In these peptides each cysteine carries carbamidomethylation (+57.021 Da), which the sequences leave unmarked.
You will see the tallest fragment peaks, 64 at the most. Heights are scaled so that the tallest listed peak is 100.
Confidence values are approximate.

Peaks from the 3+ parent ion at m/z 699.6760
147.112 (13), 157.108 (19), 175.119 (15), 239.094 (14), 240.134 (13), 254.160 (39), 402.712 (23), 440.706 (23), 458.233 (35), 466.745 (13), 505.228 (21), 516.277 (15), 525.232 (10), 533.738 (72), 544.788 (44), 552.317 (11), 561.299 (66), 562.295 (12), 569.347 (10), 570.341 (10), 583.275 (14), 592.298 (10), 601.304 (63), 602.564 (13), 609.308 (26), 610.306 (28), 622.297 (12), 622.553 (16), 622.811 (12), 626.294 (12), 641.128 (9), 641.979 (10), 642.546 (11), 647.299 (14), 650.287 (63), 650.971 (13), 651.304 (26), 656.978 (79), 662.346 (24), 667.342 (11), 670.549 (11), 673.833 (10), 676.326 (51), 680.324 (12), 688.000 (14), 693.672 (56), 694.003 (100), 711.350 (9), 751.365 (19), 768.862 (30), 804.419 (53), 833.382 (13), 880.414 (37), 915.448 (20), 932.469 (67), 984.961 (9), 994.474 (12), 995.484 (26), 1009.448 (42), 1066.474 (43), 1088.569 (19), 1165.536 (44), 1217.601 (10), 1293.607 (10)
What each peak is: 694.003 [precursor-NH3+++] | 533.738 [b9++] | 932.469 [y7] | 561.299 [y4] | 693.672 [precursor-H2O+++] | 804.419 [y6] | 676.326 [y5] | 544.788 [y9++] | 1165.536 [b10] | 1066.474 [b9] | 1009.448 [b8] | 254.160 [b2] | 880.414 [b7] | 458.233 [y7-NH3++] | 768.862 [b13++] | 609.308 [y10++] | 440.706 [b7++] | 402.712 [y6++] | 505.228 [b8++] | 915.448 [y7-NH3] | 751.365 [b6] | 1088.569 [y9] | 516.277 [y8++] | 647.299 [b11++] | 583.275 [b10++] | 833.382 [b14++] | 466.745 [y7++] | 147.112 [y1] | 562.295 [y4 13C] | 1217.601 [y10] | 525.232 [b9-NH3++] | 673.833 [y11++] | 1293.607 [b11] | 711.350 [b12++]
Matches:
1. RPHCTVEEGVQKDEREK: very strong, 99%
Molecular formula: C85H141N29O31S
Monoisotopic mass: 2096.0069 Da
Error: -0.3 ppm
Intensity explained: 65%
Bond coverage: 11 of 16
Protein: Sentrin-specific protease 2 (Senp2, Q91ZX6)
Position in protein: 200-216
Organism: Mus musculus

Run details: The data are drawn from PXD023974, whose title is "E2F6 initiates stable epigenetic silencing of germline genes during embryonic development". The sample material stems from Mus musculus. The study asks how the transcription factor E2F6, a PRC1.6 subunit, targets DNA methylation silencing to germline genes in early mouse embryonic development. For the proteomics part, anti-HA immunoprecipitations from nuclear extracts of mouse embryonic stem cells stably expressing 3xHA-E2F6 were compared with immunoprecipitations from untransfected control cells to identify E2F6 interaction partners. The sample: strain: E14TG2a embryonic stem cells; material: nuclear extract; genotype: control (no tagged E2F6); treatment: anti-HA immunoprecipitation. Instrument for these spectra: Q Exactive Plus.